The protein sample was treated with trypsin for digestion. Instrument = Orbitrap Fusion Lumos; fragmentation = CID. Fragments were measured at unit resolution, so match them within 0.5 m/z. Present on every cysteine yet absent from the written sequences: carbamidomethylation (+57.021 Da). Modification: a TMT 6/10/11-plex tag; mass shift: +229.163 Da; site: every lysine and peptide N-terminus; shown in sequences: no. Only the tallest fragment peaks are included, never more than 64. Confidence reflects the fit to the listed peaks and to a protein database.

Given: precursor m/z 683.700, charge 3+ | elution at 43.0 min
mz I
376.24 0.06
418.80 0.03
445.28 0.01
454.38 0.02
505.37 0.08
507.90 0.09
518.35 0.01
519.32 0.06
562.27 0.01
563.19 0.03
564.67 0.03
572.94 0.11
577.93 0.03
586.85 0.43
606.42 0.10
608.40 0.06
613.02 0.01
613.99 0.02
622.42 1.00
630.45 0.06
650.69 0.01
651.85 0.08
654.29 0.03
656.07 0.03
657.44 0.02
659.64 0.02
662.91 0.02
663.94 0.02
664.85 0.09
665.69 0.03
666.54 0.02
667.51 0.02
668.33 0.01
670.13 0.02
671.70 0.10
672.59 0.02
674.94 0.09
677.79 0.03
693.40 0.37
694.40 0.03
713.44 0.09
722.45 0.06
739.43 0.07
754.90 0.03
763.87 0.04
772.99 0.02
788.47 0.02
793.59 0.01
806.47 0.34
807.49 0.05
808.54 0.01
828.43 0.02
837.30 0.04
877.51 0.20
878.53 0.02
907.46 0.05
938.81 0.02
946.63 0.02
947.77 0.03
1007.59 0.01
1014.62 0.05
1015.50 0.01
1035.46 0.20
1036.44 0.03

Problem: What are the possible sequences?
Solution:
#1 SMAYGPAQHAISTEK (0.99)

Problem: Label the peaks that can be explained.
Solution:
* 376.24 = y1
* 505.37 = y2
* 507.90 = y7^2+
* 519.32 = b3
* 586.85 = b9^2+
* 606.42 = y3
* 622.42 = b10^2+
* 656.07 = y10^2+
* 693.40 = y4
* 694.40 = y4 isotope
* 713.44 = b12-H2O^2+
* 722.45 = b12^2+
* 739.43 = b5
* 806.47 = y5
* 807.49 = y5 isotope
* 877.51 = y6
* 878.53 = y6 isotope
* 907.46 = b7
* 1014.62 = y7
* 1015.50 = y7 isotope
* 1035.46 = b8
* 1036.44 = b8 isotope

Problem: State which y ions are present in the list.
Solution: y1, y2, y3, y4, y5, y6, y7 and y10.

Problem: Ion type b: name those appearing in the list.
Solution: b3, b5, b7, b8, b9, b10 and b12.